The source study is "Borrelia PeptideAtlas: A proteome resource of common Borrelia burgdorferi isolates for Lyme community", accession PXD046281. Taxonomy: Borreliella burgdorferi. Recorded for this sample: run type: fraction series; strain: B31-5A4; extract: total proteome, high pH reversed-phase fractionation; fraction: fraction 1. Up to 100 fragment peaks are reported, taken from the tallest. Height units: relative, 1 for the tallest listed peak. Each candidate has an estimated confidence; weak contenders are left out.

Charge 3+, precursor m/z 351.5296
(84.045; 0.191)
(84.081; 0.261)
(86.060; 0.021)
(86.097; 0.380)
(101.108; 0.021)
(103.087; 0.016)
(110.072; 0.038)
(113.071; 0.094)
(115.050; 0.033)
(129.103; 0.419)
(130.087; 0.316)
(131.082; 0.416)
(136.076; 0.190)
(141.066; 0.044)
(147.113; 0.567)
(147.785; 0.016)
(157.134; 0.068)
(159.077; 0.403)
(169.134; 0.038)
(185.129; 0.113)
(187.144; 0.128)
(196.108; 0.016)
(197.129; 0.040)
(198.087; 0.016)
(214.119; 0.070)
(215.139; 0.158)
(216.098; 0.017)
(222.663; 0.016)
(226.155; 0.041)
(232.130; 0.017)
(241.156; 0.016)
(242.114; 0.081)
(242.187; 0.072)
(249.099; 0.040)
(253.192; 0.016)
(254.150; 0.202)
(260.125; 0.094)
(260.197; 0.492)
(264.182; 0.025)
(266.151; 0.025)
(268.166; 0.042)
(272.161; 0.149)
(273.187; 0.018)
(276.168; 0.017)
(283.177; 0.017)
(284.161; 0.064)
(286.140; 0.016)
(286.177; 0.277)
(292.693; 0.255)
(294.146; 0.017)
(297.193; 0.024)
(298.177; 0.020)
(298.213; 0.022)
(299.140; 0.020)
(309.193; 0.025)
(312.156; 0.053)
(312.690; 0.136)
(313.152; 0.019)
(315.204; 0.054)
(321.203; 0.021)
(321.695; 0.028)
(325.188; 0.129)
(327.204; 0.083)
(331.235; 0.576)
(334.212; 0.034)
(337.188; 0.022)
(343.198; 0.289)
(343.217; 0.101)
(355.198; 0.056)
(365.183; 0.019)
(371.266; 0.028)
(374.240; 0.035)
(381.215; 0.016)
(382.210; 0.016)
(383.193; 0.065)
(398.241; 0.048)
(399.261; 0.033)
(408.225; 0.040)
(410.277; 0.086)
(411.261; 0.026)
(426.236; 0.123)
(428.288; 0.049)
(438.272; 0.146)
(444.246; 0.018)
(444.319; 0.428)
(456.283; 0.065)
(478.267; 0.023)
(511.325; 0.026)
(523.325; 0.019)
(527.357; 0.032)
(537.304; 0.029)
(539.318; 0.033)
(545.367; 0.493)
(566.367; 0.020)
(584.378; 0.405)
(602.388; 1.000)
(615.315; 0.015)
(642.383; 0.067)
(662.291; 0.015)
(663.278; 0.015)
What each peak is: 84.045: Imm-E-H2O | 84.081: Imm-K-NH3 | 86.097: Imm-L/I | 101.108: a1+ | 129.103: y1-H2O+ | 130.087: y1-NH3+ | 147.113: y1+ | 187.144: y3++ | 222.663: y4++ | 242.187: y2-H2O+ | 260.197: y2+ | 298.213: IAL internal | 444.319: y4+ | 662.291: b6-H2O+ | 663.278: b6-NH3+
Candidate sequences:
1. KGT[+79.9663]EIALIK [very high, 99%]
Modifications: phosphorylation on T3; Precursor error: -0.8 ppm; Intensity explained: 30%